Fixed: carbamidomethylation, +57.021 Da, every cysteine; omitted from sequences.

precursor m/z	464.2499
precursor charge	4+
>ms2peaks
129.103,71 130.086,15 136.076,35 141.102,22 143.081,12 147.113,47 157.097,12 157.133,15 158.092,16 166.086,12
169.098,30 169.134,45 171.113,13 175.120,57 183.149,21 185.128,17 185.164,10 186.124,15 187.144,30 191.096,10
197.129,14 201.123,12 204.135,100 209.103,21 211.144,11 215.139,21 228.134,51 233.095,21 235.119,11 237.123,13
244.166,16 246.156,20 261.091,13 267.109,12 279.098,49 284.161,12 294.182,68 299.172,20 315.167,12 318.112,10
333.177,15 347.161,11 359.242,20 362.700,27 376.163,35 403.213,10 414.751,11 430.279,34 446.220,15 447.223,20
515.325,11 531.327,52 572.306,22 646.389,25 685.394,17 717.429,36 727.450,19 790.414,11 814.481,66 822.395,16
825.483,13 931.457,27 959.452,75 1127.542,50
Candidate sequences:
1. AHEHFSIHPAPVTALAR	99%
Modified residues: none
Precursor mass error: +0.5 ppm
Source protein: ESX-1 secretion-associated protein (SRIMR7_40700, A0ABY3ZE77)
Protein positions: 2-18
Neutral mass: 1852.970 Da
Residues whose order the peaks leave open: A1-H2, E3-I7, P9-A10, P11-V12
Peak assignments:
  175.12 y1
  246.16 y2
  359.24 y3
  430.28 y4
  531.33 y5
  727.45 y7
  209.10 b2
  822.40 b7
  959.45 b8
  1127.54 b10
  158.09 y1-NH3
  191.10 b2-H2O
  931.46 a8
  403.21 internal HPAP

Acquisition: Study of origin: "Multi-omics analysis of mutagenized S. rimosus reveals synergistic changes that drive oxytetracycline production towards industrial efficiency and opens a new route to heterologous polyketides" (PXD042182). Sample source (organism): Streptomyces rimosus subsp. rimosus. Sample conditions: material: cells. Peptides were generated by digestion with trypsin. Tandem mass spectra were obtained on Q Exactive HF. Fragment peaks have been charge-reduced to 1+ wherever their charge could be determined.